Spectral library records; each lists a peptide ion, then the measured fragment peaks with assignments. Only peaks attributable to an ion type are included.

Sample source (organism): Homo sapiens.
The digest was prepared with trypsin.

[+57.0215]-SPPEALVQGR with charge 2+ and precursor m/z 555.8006
214.117/3 <a2>
242.112/3 <b2>
360.201/6 <y3>
435.245/6 <y8^2>
459.266/19 <y4>
468.210/2 <b4>
483.771/39 <y9^2>
539.239/2 <b5>
572.351/10 <y5>
643.391/25 <y6>
754.421/3 <y7-H2O>
772.436/17 <y7>
852.461/2 <y8-NH3>
869.485/100 <y8>
966.536/10 <y9>
How sure: probable, 85%

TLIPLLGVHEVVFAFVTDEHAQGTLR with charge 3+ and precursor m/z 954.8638
215.139/22 <b2>
324.229/9 <internal-LIP>
328.226/10 <b3>
391.719/5 <y7^2>
423.196/5 <internal-GVHE>
425.279/12 <b4>
446.271/9 <y4>
538.360/14 <b5>
574.325/20 <y5>
613.815/5 <y11^2>
645.366/15 <y6>
651.443/5 <b6>
745.438/7 <b14^2>
782.429/12 <y7>
807.530/7 <b8>
845.778/57 <y23^3>
846.119/100 <y23^3 M+1>
883.474/9 <y24^3>
911.461/5 <y8>
948.860/10 <precursor-H2O^3>
1026.496/9 <y9>
1028.506/17 <y18^2>
1106.561/35 <y20^2>
1127.545/32 <y10>
1163.091/16 <y21^2>
1219.632/10 <y22^2>
1226.625/10 <y11>
1259.164/5 <y23-H2O^2>
1268.175/80 <y23^2>
1373.677/8 <y12>
1444.710/7 <y13>
How sure: secure, 99%